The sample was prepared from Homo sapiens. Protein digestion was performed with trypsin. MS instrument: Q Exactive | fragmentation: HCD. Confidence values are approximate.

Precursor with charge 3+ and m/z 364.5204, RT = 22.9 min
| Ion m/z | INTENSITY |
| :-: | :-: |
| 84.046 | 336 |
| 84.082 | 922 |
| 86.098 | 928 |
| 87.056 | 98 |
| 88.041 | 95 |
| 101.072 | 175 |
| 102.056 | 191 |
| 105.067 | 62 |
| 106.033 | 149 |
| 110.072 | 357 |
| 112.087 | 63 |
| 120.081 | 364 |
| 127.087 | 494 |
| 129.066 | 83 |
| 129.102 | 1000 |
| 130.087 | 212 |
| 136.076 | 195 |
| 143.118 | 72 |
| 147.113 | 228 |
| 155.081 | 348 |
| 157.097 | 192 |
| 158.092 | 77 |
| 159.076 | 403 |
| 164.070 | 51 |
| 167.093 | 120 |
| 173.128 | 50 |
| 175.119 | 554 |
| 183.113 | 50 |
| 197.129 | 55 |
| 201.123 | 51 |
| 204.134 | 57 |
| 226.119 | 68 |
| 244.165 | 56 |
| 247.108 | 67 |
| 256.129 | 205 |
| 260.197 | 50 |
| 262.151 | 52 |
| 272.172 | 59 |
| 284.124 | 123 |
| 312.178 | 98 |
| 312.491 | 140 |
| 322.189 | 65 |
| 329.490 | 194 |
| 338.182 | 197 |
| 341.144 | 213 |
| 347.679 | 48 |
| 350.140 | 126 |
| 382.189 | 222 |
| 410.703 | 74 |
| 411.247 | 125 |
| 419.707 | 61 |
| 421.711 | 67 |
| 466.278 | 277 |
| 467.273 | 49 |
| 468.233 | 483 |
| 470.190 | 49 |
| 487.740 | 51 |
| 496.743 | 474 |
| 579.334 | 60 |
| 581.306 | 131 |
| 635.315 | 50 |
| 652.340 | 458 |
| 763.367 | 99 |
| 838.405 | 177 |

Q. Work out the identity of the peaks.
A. 175.119 = y1; 338.182 = y2; 466.278 = y3; 581.306 = y4; 652.340 = y5; 838.405 = y6; 419.707 = y6^2; 468.233 = y7^2; 312.491 = y7^3; 496.743 = y8^2; 157.097 = b2; 158.092 = y1-17; 635.315 = y5-17; 410.703 = y6-18^2; 487.740 = y8-18^2; 129.102 = a2; 341.144 = int GPE(+57.02); 470.190 = int PE(+57.02)AD; 84.082 = imm. K-17; 88.041 = imm. D; 112.087 = imm. R-17; 136.076 = imm. Y

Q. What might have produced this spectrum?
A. VGPE(+57.02)ADKYR
ID confidence: fairly confident, 90%
Next best: none in contention